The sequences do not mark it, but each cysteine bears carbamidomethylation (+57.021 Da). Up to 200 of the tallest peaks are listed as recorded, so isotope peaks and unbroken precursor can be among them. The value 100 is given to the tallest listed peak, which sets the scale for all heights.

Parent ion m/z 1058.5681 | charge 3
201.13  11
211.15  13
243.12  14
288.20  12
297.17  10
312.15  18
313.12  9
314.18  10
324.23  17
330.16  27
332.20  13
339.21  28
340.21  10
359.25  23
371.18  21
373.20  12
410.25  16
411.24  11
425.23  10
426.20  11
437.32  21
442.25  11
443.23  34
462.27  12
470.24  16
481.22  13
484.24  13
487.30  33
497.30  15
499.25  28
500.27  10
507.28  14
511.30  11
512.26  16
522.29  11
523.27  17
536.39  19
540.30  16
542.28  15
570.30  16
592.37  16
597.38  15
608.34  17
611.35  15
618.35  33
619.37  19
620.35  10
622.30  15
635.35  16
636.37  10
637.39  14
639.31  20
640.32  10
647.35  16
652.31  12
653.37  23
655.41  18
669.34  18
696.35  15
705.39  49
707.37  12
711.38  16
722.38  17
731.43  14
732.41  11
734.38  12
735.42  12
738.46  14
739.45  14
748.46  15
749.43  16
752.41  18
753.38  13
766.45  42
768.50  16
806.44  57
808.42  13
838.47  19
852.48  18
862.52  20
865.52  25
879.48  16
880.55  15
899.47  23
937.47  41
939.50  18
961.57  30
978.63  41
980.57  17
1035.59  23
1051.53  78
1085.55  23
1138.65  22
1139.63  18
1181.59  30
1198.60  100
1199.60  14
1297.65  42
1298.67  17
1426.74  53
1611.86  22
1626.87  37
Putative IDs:
1. LSNQPILLVCPLQASLEVFNMTSMQALR: high
Modified residues: only the fixed ones
Theoretical neutral mass: 3172.6447 Da
Mass error: +11.9 ppm
Share of listed intensity explained: 50%
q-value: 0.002
Fragment matches:
  201.13 b2
  288.20 y2
  297.17 b3-H2O
  359.25 y3
  425.23 b4-H2O
  426.20 b4-NH3
  443.23 b4
  470.24 y4-NH3
  487.30 y4
  512.26 a5
  522.29 b5-H2O
  523.27 b5-NH3
  540.30 b5
  618.35 y5
  635.35 b6-H2O
  653.37 b6
  705.39 y6
  738.46 a7
  748.46 b7-H2O
  749.43 b7-NH3
  766.45 b7
  806.44 y7
  862.52 b8-NH3
  865.52 b16-H2O++
  879.48 b8
  937.47 y8
  978.63 b9
  1051.53 y9
  1138.65 b10
  1139.63 b10 iso1
  1181.59 y10-NH3
  1198.60 y10
  1199.60 y10 iso1
  1297.65 y11
  1298.67 y11 iso1
  1426.74 y12
  1626.87 y14

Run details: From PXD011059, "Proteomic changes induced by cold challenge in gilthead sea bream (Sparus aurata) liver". The specimen is from Sparus aurata. The sample: material: liver (pool of three fish); time: t2 (end of 4-week cold maintenance at 11 °C); medium: experimental feed formulation; setting: recirculating aquaculture system tanks; extract: urea/thiourea/CHAPS protein extract, filter-aided tryptic digest. Cleavage enzyme: trypsin. Run on Q-Tof Ultima. Fragments were measured at unit resolution, so match them within 0.5 m/z.